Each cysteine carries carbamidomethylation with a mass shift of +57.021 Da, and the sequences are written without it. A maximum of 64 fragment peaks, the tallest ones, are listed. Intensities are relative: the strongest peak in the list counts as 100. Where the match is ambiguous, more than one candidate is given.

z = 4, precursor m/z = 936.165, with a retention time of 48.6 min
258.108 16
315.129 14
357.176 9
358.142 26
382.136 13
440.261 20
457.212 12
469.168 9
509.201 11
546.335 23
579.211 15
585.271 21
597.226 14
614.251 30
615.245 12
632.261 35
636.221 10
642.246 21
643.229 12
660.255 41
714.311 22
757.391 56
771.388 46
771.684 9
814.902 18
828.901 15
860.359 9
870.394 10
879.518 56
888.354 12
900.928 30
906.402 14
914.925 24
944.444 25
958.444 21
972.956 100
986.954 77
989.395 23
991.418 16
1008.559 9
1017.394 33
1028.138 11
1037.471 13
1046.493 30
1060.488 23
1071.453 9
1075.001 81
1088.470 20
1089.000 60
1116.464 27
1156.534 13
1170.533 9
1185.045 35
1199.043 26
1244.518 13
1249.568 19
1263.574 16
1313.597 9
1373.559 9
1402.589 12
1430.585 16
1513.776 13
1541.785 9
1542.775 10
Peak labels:
m/z 258.108: QE internal
m/z 315.129: QEG internal
m/z 357.176: EVQ internal
m/z 358.142: PME internal
m/z 440.261: y8 2+
m/z 457.212: PMEV internal
m/z 546.335: y5
m/z 585.271: PMEVQ internal
m/z 632.261: a7
m/z 642.246: b7-H2O
m/z 643.229: b7-NH3
m/z 660.255: b7
m/z 714.311: PMEVQE internal
m/z 757.391: y14 2+
m/z 814.902: y15 2+
m/z 860.359: a9
m/z 879.518: y8
m/z 888.354: b9
m/z 900.928: y17 2+
m/z 944.444: y18 2+
m/z 972.956: y19 2+
m/z 989.395: a10
m/z 1008.559: y9
m/z 1017.394: b10
m/z 1028.138: y29 3+
m/z 1046.493: y20 2+
m/z 1075.001: y21 2+
m/z 1088.470: a11
m/z 1116.464: b11
m/z 1156.534: y22 2+
m/z 1185.045: y23 2+
m/z 1244.518: b12
m/z 1249.568: y24 2+
m/z 1313.597: y25 2+
m/z 1373.559: b13
m/z 1402.589: a14
m/z 1430.585: b14
m/z 1513.776: y14
Match: [Formyl]-QGSGSSQPMEVQEGYGFGSGDDPYSSAEPHVSGVKR
Confidence: 30%
Lower-ranked matches: QGS[Formyl]GSSQPMEVQEGYGFGSGDDPYSSAEPHVSGVKR - 20%; QGSGS[Formyl]SQPMEVQEGYGFGSGDDPYSSAEPHVSGVKR - 15%; QGSGSS[Formyl]QPMEVQEGYGFGSGDDPYSSAEPHVSGVKR - 15%; something unlisted - 20%
The doubt is over which residue is modified.
Source protein: Transcription intermediary factor 1-beta (TRIM28, Q13263); Measured neutral mass: 3740.631 Da

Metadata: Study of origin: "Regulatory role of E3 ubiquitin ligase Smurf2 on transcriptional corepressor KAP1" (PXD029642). The biological source of the sample is Homo sapiens. Enzyme: trypsin. Spectra were recorded on Q Exactive using HCD fragmentation.